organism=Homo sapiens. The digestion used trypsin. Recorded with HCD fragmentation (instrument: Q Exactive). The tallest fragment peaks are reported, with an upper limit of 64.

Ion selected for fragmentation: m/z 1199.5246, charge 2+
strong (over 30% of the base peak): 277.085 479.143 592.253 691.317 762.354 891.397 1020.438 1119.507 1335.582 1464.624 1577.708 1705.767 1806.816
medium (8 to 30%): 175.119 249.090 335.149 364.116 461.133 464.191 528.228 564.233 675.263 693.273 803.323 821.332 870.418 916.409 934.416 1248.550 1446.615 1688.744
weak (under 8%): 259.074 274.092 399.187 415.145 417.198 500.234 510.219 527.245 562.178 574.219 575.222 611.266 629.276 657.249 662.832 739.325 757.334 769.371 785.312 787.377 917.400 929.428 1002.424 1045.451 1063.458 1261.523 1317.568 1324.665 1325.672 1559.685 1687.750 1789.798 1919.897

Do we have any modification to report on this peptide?
Yes, record oxidation on M1, deamidation on Q9 and carbamidomethylation on C19.

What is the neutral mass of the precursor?
It is 2397.035 Da, since (m/z − 1.00728) × 2 gives that value.

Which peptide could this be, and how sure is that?
M[Oxidation]ESDLTQLQ[Deamidated]SEVEEAVQEC[Carbamidomethyl]R [99%]

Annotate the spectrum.
175.119 y1, 249.090 a2, 259.074 b2-H2O, 277.085 b2, 335.149 y2, 364.116 b3, 415.145 b4-CH4SO, 417.198 internal-SDLT, 461.133 b4-H2O, 464.191 y3, 479.143 b4, 528.228 b5-CH4SO, 574.219 b5-H2O, 575.222 y4-NH3, 592.253 y4, 629.276 b6-CH4SO, 675.263 b6-H2O, 691.317 y5, 693.273 b6, 757.334 b7-CH4SO, 762.354 y6, 803.323 b7-H2O, 821.332 b7, 870.418 b8-CH4SO, 891.397 y7, 916.409 b8-H2O, 934.416 b8, 1002.424 y8-H2O, 1020.438 y8, 1045.451 b9-H2O, 1063.458 b9, 1119.507 y9, 1248.550 y10, 1261.523 b11-H2O, 1317.568 y11-H2O, 1335.582 y11, 1446.615 y12-H2O, 1464.624 y12, 1559.685 y13-H2O, 1577.708 y13, 1687.750 y14-H2O, 1688.744 y14-NH3, 1705.767 y14, 1919.897 y16